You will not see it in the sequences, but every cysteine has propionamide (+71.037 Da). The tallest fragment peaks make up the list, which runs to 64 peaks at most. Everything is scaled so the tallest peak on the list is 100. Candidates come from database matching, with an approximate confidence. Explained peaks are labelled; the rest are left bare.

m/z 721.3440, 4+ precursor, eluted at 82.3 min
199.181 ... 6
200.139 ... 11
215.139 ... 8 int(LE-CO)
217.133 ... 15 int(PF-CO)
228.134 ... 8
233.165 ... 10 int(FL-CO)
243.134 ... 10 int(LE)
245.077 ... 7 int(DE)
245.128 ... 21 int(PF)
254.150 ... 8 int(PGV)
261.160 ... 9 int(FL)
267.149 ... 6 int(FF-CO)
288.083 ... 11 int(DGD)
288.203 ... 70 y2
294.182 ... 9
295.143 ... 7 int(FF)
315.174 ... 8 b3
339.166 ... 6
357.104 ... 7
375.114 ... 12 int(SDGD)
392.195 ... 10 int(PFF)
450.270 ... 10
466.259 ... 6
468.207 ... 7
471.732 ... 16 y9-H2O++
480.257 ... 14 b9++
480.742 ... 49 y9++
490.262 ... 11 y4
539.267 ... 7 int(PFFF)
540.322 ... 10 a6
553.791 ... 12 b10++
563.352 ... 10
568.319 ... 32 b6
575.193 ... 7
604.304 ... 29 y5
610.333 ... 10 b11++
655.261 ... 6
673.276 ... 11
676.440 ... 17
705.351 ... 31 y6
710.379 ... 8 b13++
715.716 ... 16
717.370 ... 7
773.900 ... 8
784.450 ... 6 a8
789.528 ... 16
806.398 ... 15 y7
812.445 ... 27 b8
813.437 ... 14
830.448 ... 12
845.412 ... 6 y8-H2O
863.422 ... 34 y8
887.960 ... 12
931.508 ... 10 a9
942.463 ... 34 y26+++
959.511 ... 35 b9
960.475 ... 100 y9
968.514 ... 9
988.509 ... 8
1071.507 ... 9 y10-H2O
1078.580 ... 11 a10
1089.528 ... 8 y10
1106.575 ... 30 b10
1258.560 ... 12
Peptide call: GTRPGVPFFFLEASDGDEPGTTNSDLR - firm, 99%
Mods: none
Precursor mass error: -1.7 ppm
Bonds covered: 16 of 26
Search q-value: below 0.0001
Neutral mass: 2881.347 Da
Looks chimeric with: QVQEFLKDGDDVIIIGVFK/3 at m/z 721.73, with b2 at 228.134 | y2 at 294.182 | y4 at 450.270 | y5 at 563.352 | y6 at 676.440 | y7 at 789.528 | b8 at 988.509

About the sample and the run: Taxonomy: Bos taurus. Sample conditions: strain: German Holstein; material: kidney cortex and medulla; medium: total mixed ration, 15% crude protein. Digestion enzyme: trypsin. Instrument = Q Exactive HF.